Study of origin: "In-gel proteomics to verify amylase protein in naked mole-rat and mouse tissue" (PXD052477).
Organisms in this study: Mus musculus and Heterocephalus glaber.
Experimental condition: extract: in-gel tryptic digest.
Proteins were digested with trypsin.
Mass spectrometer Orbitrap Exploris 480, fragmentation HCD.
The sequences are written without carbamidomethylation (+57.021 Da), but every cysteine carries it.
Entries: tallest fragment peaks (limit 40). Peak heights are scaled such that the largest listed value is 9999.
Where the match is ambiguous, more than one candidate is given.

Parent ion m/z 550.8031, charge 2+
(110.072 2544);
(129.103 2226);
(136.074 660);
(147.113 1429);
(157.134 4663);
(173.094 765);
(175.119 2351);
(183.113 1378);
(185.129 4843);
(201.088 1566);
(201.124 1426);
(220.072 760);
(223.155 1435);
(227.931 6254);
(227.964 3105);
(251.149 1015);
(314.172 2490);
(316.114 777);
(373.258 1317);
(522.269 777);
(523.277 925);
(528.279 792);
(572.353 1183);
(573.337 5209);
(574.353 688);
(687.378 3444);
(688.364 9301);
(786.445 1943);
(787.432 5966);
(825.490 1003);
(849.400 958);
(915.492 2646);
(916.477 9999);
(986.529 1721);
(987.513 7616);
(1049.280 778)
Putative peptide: IAEVDAQ[Deamidated]VVR
Probability correct: 0.98
PTMs: deamidation on Q7
Chemical formula: C47H81N13O17
Matched intensity: 59%
Precursor neutral mass: 1099.592 Da
Peak identities:
* 157.13 = a2
* 173.09 = int(AE-28)
* 175.12 = y1
* 185.13 = b2
* 201.09 = int(AE)
* 314.17 = b3
* 316.11 = int(DAQ[Deamidated])
* 373.26 = y3
* 573.34 = y5
* 688.36 = y6
* 787.43 = y7
* 916.48 = y8
* 987.51 = y9